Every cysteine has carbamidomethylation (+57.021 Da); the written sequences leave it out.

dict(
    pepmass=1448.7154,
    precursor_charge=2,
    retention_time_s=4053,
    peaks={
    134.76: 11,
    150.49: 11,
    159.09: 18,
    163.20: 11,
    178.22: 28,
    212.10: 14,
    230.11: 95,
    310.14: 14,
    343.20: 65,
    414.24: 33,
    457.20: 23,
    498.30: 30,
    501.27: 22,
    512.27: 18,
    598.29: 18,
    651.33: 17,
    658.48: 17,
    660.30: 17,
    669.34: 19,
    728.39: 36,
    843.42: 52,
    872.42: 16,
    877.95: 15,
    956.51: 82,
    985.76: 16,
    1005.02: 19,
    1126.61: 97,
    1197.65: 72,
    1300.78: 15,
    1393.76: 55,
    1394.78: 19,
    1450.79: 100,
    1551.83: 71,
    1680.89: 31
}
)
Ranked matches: {"TQLASWSDPTEETGPVAGILDTETLEK(+8.01)": "firm"}
Formula: C119[13C]6H198N28[15N]2O48 | Precursor mass error: +1.6 ppm | Bonds covered: 14 of 26 | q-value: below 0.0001 | Protein's organism: Homo sapiens | Precursor neutral mass: 2895.416 Da | Order not fixed by the main ion series: T1-Q2, W6-E11, P15-V16, G18-I19, T22-E23, T24-K27
Explained peaks:
y4 498.30
y6 728.39
y7 843.42
y8 956.51
y10 1126.61
y11 1197.65
y13 1393.76
y14 1450.79
y15 1551.83
y16 1680.89
b2 230.11
b3 343.20
b4 414.24
b5 501.27
b2-H2O 212.10
b6-H2O 669.34
immonium W 159.09

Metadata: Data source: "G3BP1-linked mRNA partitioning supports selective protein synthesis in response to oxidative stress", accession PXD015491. Sample from Homo sapiens. Sample details: strain: PC-3; material: cells; extract: streptavidin pull-down of APEX-biotinylated proteins; silac mix: light empty-vector APEX control and heavy APEX-G3BP1. The digest was prepared with trypsin. Acquisition: HCD on Orbitrap Fusion Lumos.